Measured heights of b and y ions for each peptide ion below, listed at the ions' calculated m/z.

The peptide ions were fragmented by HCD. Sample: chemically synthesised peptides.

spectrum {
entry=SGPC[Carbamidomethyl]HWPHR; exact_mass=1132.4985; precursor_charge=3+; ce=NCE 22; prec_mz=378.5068
m/z	int (%)	annotation
495.230	100.0	y7 2+
409.231	52.3	y3
523.740	51.2	y8 2+
145.061	25.6	b2
446.703	20.9	y6 2+
175.119	14.0	y1
366.688	11.6	y5 2+
595.310	11.6	y4
539.203	10.5	b5
205.119	8.1	y3 2+
732.369	8.1	y5
298.159	5.8	y4 2+
312.178	5.8	y2
363.145	5.8	b6 2+
270.105	3.5	b5 2+
}

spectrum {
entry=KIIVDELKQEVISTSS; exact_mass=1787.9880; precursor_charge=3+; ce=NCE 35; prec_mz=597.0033
m/z	int (%)	annotation
193.082	100.0	y2
106.050	63.3	y1
598.848	48.3	b10 2+
355.270	28.3	b3
242.186	25.0	b2
811.492	25.0	b7
454.339	23.3	b4
698.408	21.7	b6
569.366	18.3	b5
648.382	18.3	b11 2+
294.130	8.3	y3
1196.688	8.3	b10
381.162	6.7	y4
939.587	6.7	b8
534.327	3.3	b9 2+
494.246	1.7	y5
}

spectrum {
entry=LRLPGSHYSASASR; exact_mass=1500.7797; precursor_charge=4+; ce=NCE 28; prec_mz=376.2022
m/z	int (%)	annotation
262.151	100.0	y2
333.188	96.0	y3
506.272	94.0	b9 2+
381.224	70.0	b7 2+
420.220	63.0	y4
462.756	46.0	b8 2+
175.119	31.0	y1
383.277	29.0	b3
541.791	26.0	b10 2+
270.192	24.0	b2
761.442	22.0	b7
624.383	19.0	b6
560.263	13.0	y11 2+
578.289	10.0	y6
210.614	9.0	y4 2+
491.257	9.0	y5
511.736	7.0	y10 2+
741.353	7.0	y7
537.351	6.0	b5
585.307	6.0	b11 2+
439.709	5.0	y8 2+
167.098	4.0	y3 2+
192.142	2.0	b3 2+
308.840	2.0	b8 3+
390.540	2.0	b11 3+
463.573	2.0	y13 3+
246.132	1.0	y5 2+
}

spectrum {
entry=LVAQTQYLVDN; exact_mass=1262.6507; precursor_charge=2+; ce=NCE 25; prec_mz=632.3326
m/z	int (%)	annotation
248.088	100.0	y2
133.061	51.0	y1
804.425	24.0	b7
917.509	22.0	b8
347.156	21.0	y3
623.304	18.0	y5
213.160	11.0	b2
641.362	11.0	b6
1016.578	11.0	b9
460.240	8.0	y4
412.255	6.0	b4
513.303	6.0	b5
1131.604	5.0	b10
284.197	3.0	b3
852.410	2.0	y7
751.362	1.0	y6
}